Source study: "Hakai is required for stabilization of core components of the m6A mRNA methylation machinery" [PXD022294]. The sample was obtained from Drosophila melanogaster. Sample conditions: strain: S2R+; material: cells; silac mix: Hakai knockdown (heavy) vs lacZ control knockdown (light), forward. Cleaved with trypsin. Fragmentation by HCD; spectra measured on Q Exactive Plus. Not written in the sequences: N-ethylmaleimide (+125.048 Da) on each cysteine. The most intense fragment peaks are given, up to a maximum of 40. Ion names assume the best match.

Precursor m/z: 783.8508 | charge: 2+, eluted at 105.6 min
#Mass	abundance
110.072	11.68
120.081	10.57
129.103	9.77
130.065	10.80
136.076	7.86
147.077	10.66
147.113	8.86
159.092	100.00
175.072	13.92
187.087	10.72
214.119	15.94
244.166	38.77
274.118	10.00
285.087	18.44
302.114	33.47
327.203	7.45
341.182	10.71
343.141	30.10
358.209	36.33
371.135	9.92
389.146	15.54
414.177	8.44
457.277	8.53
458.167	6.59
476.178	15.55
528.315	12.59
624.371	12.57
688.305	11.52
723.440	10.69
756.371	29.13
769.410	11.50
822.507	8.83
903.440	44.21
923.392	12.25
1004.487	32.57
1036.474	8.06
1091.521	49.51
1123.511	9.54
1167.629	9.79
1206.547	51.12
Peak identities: 120.081 is imm F | 129.103 is y1-H2O+ | 147.077 is a2+ | 147.113 is y1+ | 159.092 is imm W | 175.072 is b2+ | 214.119 is internal VN | 244.166 is y2+ | 274.118 is internal SW | 302.114 is internal WD | 341.182 is y3-NH3+ | 343.141 is b3-H2O+ | 358.209 is y3+ | 371.135 is internal SWD-H2O | 389.146 is internal SWD | 457.277 is y4+ | 458.167 is b4-H2O+ | 476.178 is b4+ | 528.315 is y5+ | 688.305 is y11-NH3++ | 756.371 is y6+ | 903.440 is y7+ | 1004.487 is y8+ | 1091.521 is y9+ | 1206.547 is y10+
Match: SSWDSTFCAVNPK, firm
Modifications: only the fixed ones
Elemental formula: C69H99N17O23S
Calculated mass: 1565.6820 Da
Mass error: +3.2 ppm
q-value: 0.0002
Source protein: Coronin (coro, A0A0B4KEJ7)
Location: 33-45
Precursor neutral mass: 1565.687 Da
Residues the ladder does not order: none